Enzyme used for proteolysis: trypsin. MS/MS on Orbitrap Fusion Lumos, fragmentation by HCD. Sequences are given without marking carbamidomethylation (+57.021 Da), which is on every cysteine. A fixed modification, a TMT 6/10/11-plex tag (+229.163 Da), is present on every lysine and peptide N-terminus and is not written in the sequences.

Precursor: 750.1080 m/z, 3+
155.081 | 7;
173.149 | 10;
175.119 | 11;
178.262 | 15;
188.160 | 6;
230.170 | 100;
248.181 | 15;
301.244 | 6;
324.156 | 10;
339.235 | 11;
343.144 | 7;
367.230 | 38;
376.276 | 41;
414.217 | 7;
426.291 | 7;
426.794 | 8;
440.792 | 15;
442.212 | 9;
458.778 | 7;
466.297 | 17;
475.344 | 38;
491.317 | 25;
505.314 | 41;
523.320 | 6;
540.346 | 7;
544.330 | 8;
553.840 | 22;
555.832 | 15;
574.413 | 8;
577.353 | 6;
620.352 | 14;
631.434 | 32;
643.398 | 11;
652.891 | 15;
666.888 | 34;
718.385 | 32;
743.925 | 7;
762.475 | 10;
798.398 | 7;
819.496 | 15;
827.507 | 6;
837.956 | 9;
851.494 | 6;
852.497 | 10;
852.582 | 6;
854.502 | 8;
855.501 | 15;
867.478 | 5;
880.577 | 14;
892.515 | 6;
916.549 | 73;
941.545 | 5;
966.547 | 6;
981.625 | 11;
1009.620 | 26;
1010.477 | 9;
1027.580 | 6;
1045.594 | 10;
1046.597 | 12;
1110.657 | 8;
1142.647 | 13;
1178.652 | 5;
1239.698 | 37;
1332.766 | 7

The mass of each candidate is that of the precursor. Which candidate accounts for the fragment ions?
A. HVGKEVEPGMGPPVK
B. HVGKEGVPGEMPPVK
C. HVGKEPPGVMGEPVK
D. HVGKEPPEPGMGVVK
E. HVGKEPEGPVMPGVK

Which one? D, HVGKEPPEPGMGVVK.

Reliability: near certain, 99%
What each peak is:
155.08 → int(PG)
230.17 → whole tag
324.16 → int(EPP)
339.24 → a1
343.14 → int(PGMG)
367.23 → b1
376.28 → y1
440.79 → b4^2+
442.21 → int(PGMGV)
458.78 → y7^2+
466.30 → b2
475.34 → y2
505.31 → b5^2+
523.32 → b3
544.33 → int(GKE)
553.84 → b6^2+
574.41 → y3
620.35 → y10^2+
631.43 → y4
643.40 → int(VGKE)
666.89 → b8^2+
743.93 → b10^2+
762.48 → y5
819.50 → y6
837.96 → b12^2+
852.58 → a4
854.50 → y12-18^2+
880.58 → b4
916.55 → y7
941.55 → y14^2+
981.63 → a5
1009.62 → b5
1027.58 → y8-18
1045.59 → y8
1142.65 → y9
1239.70 → y10
1332.77 → b8